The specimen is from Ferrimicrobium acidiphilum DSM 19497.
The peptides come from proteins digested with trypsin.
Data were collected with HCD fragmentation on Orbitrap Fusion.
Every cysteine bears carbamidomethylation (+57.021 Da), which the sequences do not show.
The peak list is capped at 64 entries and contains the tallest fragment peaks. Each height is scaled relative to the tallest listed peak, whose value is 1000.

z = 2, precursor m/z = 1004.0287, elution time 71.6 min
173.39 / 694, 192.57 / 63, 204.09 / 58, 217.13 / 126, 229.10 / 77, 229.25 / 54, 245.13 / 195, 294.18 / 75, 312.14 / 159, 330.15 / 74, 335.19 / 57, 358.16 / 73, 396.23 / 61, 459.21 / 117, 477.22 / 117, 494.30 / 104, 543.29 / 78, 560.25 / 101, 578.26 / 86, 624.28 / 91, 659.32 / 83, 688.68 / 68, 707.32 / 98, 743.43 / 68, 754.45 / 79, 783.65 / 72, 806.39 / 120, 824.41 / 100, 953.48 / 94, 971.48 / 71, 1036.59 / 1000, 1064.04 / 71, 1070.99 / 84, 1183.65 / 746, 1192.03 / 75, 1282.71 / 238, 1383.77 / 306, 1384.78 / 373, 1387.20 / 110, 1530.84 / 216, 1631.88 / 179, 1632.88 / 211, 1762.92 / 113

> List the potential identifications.
FPMTFTVFPGQLFSLFK - 99%

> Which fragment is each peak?
1036.59 → y9
1183.65 → y10
1383.77 → y12
1282.71 → y11
1530.84 → y13
1632.88 → y14+i
245.13 → b2
1631.88 → y14
312.14 → internal-PMT-H2O
217.13 → a2
806.39 → b7-H2O
477.22 → b4
459.21 → b4-H2O
1762.92 → y15
494.30 → y4
824.41 → b7
707.32 → b6-H2O
624.28 → b5
578.26 → internal-PMTFT
754.45 → y6
543.29 → internal-PGQLF
229.10 → internal-PM
294.18 → y2
330.15 → internal-PMT
358.16 → b3-H2O
971.48 → b8
396.23 → internal-PGQL